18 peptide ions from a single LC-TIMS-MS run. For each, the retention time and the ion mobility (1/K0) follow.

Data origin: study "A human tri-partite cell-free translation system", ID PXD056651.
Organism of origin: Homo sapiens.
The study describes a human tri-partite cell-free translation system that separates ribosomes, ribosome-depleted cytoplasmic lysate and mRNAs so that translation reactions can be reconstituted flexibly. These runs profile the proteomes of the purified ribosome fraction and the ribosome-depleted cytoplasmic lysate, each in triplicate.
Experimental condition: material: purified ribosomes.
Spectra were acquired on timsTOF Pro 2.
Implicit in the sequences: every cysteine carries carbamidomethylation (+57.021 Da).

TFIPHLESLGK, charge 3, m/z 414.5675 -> 1/K0 0.796, RT 64.5 min
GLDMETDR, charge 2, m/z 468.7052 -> 1/K0 0.805, RT 24.9 min
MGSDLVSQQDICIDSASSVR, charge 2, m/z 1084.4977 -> 1/K0 1.221, RT 68.8 min
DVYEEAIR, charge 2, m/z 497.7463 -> 1/K0 0.847, RT 39.9 min
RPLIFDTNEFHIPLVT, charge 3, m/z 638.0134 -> 1/K0 0.832, RT 103.9 min
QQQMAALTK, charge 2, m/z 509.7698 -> 1/K0 0.869, RT 23.5 min
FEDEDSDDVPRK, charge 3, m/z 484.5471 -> 1/K0 0.770, RT 19.6 min
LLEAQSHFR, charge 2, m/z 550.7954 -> 1/K0 0.909, RT 28.9 min
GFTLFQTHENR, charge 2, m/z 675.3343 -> 1/K0 0.965, RT 52.4 min
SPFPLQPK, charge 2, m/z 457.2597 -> 1/K0 0.798, RT 51.2 min
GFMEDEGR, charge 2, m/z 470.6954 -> 1/K0 0.800, RT 25.9 min
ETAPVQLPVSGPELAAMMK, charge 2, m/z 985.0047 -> 1/K0 1.152, RT 100.4 min
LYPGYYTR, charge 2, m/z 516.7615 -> 1/K0 0.862, RT 39.1 min
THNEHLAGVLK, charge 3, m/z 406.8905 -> 1/K0 0.754, RT 19.2 min
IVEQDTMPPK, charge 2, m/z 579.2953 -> 1/K0 0.874, RT 28.6 min
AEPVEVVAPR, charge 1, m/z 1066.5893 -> 1/K0 1.253, RT 42.7 min
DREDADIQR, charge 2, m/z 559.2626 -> 1/K0 0.854, RT 11.0 min
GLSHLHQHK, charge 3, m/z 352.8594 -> 1/K0 0.665, RT 5.4 min